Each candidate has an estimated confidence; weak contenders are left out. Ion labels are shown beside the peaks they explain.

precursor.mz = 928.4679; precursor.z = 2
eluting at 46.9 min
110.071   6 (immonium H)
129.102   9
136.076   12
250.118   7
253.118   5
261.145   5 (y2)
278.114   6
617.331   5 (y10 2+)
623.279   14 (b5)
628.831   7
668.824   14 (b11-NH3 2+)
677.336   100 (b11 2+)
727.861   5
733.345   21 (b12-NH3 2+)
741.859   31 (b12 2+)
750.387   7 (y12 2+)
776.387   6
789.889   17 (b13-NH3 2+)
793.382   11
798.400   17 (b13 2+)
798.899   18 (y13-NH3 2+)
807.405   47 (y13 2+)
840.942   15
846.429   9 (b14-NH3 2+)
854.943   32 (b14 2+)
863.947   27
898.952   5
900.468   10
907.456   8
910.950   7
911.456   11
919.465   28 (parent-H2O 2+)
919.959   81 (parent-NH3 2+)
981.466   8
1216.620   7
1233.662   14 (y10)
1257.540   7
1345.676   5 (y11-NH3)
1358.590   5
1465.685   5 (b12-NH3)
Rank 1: IENHEGVRRFDEILE, probability 99%
Chemical formula: C80H126N24O27
Calculated mass: 1854.9224 Da
Precursor mass error: -0.6 ppm
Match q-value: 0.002
Protein: Pyruvate kinase PKM (PKM, P14618)
Location: 271-285
Species: Homo sapiens

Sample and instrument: The study's record names Escherichia coli and Homo sapiens. Sample details: strain: A549; material: cells. These peptides were analyzed without prior protease digestion. Instrument: Orbitrap Exploris 480 (fragmentation by HCD).